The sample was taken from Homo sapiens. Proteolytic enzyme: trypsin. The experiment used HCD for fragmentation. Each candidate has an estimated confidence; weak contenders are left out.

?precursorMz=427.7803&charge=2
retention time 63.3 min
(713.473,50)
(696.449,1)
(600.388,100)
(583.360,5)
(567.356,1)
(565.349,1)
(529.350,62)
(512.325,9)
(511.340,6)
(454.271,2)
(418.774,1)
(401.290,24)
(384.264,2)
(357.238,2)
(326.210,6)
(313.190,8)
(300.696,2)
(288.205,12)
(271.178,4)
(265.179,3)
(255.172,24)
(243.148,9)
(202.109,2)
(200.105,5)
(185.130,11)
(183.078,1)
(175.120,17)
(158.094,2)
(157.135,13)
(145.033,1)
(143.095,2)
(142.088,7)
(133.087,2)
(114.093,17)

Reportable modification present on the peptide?
Yes. Mods: acetylation on the N-terminus.

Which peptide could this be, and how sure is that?
[+42.0106]-VLAQLLR (0.99)

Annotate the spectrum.
114.093	a1
142.088	b1
157.135	internal-LA-28
158.094	y1-17
175.120	y1
185.130	internal-LA
200.105	internal-AQ
255.172	b2
265.179	y4(2+)
271.178	y2-17
288.205	y2
300.696	y5(2+)
313.190	internal-LAQ
326.210	b3
357.238	y6(2+)
384.264	y3-17
401.290	y3
418.774	precursor-18(2+)
454.271	b4
511.340	y4-18
512.325	y4-17
529.350	y4
567.356	b5
583.360	y5-17
600.388	y5
696.449	y6-17
713.473	y6

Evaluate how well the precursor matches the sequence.
Theory gives m/z 427.7765; the error is then +8.8 ppm.

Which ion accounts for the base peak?
The identity of the m/z 600.388 peak is y5: the last 5 residues (AQLLR), charge 1+.